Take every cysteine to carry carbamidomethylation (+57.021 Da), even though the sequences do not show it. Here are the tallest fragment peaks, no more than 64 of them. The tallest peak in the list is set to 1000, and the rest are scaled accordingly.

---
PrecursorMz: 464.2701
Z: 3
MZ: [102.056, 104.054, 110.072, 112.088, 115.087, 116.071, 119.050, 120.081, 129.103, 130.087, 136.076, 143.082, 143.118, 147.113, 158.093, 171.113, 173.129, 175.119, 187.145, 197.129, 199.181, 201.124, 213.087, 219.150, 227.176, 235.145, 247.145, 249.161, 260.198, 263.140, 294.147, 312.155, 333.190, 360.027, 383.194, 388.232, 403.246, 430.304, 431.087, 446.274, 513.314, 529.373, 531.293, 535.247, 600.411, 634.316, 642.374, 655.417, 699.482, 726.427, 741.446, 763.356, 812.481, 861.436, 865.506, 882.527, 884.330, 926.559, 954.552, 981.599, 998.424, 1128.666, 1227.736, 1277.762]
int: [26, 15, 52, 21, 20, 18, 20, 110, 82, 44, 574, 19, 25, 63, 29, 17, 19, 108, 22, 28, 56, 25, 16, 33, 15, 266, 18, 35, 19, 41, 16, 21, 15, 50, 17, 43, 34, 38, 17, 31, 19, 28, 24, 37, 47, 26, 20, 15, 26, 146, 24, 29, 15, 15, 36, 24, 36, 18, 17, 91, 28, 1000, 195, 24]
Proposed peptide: YVFVRPAAVAAAR
Confidence: 99%
Alternatives: nothing close
Modifications: none | Molecular formula: C65H103N19O15 | Share of listed intensity explained: 71% | Bond coverage: 7 of 12 | Protein: Uncharacterized protein (Tb05.29K2.610, Q57VW3) | Organism: Trypanosoma brucei | Order taken from the database: P6-V9
Fragment matches: 175.12 y1 | 388.23 y4 | 726.43 y8 | 882.53 y9 | 981.60 y10 | 1128.67 y11 | 1227.74 y12 | 263.14 b2 | 333.19 b5 2+ | 158.09 y1-NH3 | 865.51 y9-NH3 | 235.15 a2 | 115.09 internal AA-CO | 143.08 internal AA | 143.12 internal AV-CO | 171.11 internal AV | 219.15 internal VF-CO | 247.15 internal VF | 403.25 internal FVR | 112.09 Imm-R-NH3 | 120.08 Imm-F | 136.08 Imm-Y

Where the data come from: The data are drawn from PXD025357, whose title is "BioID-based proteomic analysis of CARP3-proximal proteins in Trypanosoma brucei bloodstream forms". The material is from Trypanosoma brucei. Proteolysis was carried out with trypsin. The instrument in this experiment was Q Exactive. Multiply charged fragments may be listed at their singly charged m/z, since the data were charge-deconvoluted.